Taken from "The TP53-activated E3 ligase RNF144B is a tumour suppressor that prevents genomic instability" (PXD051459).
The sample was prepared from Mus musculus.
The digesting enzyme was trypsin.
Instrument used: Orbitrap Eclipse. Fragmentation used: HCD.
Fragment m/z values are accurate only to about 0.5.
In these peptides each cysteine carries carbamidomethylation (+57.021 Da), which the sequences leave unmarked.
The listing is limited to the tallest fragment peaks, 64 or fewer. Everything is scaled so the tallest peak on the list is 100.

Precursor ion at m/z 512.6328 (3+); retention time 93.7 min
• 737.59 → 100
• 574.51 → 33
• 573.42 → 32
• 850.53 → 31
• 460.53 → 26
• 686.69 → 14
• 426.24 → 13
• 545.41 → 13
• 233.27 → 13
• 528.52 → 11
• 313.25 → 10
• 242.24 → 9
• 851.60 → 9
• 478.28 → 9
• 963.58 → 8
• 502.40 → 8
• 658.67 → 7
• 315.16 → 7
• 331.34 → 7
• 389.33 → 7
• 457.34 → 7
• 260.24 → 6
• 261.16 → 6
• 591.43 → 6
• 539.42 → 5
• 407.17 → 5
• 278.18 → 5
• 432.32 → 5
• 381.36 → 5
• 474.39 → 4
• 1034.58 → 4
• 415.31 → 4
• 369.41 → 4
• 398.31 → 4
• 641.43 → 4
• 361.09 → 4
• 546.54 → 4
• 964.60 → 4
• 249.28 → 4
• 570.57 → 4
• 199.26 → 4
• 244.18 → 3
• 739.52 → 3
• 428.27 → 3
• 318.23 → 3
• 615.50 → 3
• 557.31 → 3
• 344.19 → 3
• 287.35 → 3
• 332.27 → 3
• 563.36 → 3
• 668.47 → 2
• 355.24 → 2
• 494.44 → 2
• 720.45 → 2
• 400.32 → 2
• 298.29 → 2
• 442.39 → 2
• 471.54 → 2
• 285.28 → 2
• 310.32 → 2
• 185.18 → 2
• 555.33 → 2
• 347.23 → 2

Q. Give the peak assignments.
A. 260.24 is y2, 331.34 is y3, 460.53 is y4, 737.59 is y6, 850.53 is y7, 963.58 is y8, 1034.58 is y9, 318.23 is b3, 389.33 is b4, 502.40 is b5, 573.42 is b6, 400.32 is b8++, 242.24 is y2-H2O, 313.25 is y3-H2O, 442.39 is y4-H2O, 720.45 is y6-NH3, 233.27 is a2, 545.41 is a6, 574.51 is y5 or y10++, 851.60 is y7 isotope, 964.60 is y8 isotope

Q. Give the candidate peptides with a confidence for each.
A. FLGALALIYNEALK
ID confidence: confident

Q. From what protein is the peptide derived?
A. Protein S100-A6 (S100a6, P14069), residues 76 to 89.

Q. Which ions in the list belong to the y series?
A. y2, y3, y4, y6, y7, y8 and y9.